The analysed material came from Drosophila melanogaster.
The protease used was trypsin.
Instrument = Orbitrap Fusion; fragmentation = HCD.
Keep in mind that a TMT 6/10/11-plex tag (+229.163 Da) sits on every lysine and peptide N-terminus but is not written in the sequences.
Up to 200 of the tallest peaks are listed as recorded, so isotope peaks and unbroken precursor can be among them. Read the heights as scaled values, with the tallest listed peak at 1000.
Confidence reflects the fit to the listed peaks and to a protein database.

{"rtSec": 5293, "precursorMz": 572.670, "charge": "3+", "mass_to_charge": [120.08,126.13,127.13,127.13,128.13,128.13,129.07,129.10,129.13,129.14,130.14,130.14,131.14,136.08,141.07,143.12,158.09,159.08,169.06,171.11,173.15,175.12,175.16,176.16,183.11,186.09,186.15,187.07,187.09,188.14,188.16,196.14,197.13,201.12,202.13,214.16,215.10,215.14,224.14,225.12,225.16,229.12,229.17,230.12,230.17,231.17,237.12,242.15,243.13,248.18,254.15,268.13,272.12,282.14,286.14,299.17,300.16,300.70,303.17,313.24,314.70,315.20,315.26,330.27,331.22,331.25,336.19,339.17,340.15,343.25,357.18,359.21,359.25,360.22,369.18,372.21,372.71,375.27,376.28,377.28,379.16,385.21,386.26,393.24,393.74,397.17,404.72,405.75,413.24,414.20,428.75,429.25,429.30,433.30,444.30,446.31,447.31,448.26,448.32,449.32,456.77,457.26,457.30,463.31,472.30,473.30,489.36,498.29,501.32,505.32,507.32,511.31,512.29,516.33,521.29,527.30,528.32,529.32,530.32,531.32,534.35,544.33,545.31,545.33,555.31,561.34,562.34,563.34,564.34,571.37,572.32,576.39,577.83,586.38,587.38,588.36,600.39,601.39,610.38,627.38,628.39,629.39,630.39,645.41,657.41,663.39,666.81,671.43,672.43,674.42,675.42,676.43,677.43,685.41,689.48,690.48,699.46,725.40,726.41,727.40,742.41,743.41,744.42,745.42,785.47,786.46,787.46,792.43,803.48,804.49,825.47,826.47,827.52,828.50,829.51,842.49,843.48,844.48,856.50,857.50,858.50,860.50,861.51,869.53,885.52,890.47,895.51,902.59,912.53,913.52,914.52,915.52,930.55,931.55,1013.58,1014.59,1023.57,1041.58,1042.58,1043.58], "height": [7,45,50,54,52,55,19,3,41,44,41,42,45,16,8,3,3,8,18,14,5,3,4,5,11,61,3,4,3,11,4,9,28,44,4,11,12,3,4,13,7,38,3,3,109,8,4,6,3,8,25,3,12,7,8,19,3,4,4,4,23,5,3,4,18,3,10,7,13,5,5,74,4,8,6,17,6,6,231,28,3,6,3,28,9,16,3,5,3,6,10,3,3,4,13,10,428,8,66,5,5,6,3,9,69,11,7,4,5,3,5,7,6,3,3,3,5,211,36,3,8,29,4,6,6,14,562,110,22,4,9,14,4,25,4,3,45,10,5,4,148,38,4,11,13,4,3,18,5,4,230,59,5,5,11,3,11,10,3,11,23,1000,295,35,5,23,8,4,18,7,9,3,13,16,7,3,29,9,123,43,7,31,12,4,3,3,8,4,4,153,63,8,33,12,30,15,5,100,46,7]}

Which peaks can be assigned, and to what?
376.28 is y1; 447.31 is y2; 562.34 is y3; 675.42 is y4; 803.48 is y5; 860.50 is y6; 359.21 is b1; 472.30 is b2; 529.32 is b3; 628.39 is b4; 743.41 is b5; 856.50 is b6; 913.52 is b7; 1041.58 is b8; 359.25 is y1-NH3; 429.30 is y2-H2O; 544.33 is y3-H2O; 545.31 is y3-NH3; 657.41 is y4-H2O; 785.47 is y5-H2O; 786.46 is y5-NH3; 393.24 is y5-H2O^2; 842.49 is y6-H2O; 843.48 is y6-NH3; 511.31 is b3-H2O; 610.38 is b4-H2O; 725.40 is b5-H2O; 895.51 is b7-H2O; 1023.57 is b8-H2O; 331.22 is a1; 444.30 is a2; 501.32 is a3; 600.39 is a4; 828.50 is a6; 885.52 is a7; 1013.58 is a8; 858.50 is parent^2; 143.12 is int(LG-CO); 158.09 is int(GQ-CO); 159.08 is int(DA-CO); 171.11 is int(LG); 186.09 is int(GQ); 187.07 is int(DA); 201.12 is int(DL-CO); 214.16 is int(QL-CO); 215.10 is int(VD); 229.12 is int(DL); 242.15 is int(QL); 272.12 is int(GVD); 286.14 is int(DLG); 299.17 is int(LGQ); 300.16 is int(LDA); 357.18 is int(QLD); 385.21 is int(LGVD); 414.20 is int(DLGQ); 230.17 is tag ion; 126.13 is tag reporter; 127.13 is tag reporter; 127.13 is tag reporter; 128.13 is tag reporter; 128.13 is tag reporter; 129.13 is tag reporter; 129.14 is tag reporter; 130.14 is tag reporter; 130.14 is tag reporter; 131.14 is tag reporter; 187.09 is int(GQ) iso1; 202.13 is int(DL-CO) iso1; 230.12 is int(DL) iso1; 231.17 is tag ion iso1; 360.22 is b1 iso1; 377.28 is y1 iso1; 393.74 is y5-H2O^2 iso1; 448.32 is y2 iso1; 449.32 is y2 iso2; 473.30 is b2 iso1; 530.32 is b3 iso1; 531.32 is b3 iso2; 545.33 is y3-H2O iso1; 563.34 is y3 iso1; 601.39 is a4 iso1; 629.39 is b4 iso1; 630.39 is b4 iso2; 676.43 is y4 iso1; 677.43 is y4 iso2; 726.41 is b5-H2O iso1; 744.42 is b5 iso1; 745.42 is b5 iso2; 787.46 is y5-NH3 iso1; 804.49 is y5 iso1; 829.51 is a6 iso1; 844.48 is y6-NH3 iso1; 857.50 is b6 iso1; 861.51 is y6 iso1; 914.52 is b7 iso1; 915.52 is b7 iso2; 1014.59 is a8 iso1; 1042.58 is b8 iso1; 1043.58 is b8 iso2

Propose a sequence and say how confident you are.
ELGVDLGQLDAK, 99%

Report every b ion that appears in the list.
b1, b2, b3, b4, b5, b6, b7 and b8.

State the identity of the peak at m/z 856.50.
The ion observed at m/z 856.50 is b6. It represents the first 6 residues (ELGVDL), charge 1+.

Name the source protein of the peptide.
RH67738p (CG30373, Q8IGB5), residues 164 to 175; it is shared, with other genes numbering 1.